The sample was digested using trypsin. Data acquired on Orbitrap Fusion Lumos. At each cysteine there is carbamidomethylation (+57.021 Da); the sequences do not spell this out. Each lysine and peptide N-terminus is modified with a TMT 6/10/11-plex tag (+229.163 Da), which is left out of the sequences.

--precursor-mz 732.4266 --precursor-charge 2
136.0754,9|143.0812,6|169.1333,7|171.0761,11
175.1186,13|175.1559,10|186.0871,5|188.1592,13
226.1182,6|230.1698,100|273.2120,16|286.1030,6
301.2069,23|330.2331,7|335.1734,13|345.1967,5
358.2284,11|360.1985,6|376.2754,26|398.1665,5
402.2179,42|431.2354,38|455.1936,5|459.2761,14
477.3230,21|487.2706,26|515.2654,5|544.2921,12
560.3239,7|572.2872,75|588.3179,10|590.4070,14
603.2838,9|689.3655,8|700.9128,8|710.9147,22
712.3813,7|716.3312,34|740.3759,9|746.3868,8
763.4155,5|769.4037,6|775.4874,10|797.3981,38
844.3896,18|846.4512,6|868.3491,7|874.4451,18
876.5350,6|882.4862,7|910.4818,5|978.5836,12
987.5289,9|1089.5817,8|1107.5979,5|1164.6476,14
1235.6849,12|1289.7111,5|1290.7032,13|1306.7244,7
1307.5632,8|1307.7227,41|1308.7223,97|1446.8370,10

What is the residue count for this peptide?
10 amino acid residues.

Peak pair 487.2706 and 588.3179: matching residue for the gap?
That is a gap of 101.0473, so it matches threonine (T) (residue mass 101.0477).

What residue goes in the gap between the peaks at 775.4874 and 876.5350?
The residue matching the gap of 101.0476 is threonine (T), residue mass 101.0477.

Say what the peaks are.
230.1698 -> cleaved tag | 376.2754 -> y(1) | 487.2706 -> b(3) | 301.2069 -> b(1) | 477.3230 -> y(2) | 874.4451 -> b(7) | 273.2120 -> a(1) | 459.2761 -> a(3) | 590.4070 -> y(3) | 358.2284 -> b(2) | 775.4874 -> y(5) | 588.3179 -> b(4) | 987.5289 -> b(8) | 746.3868 -> b(6) | 689.3655 -> b(5) | 560.3239 -> a(4) | 330.2331 -> a(2) | 876.5350 -> y(6) | 846.4512 -> a(7)

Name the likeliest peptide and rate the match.
AGETTGQLTK
Estimated probability: 0.99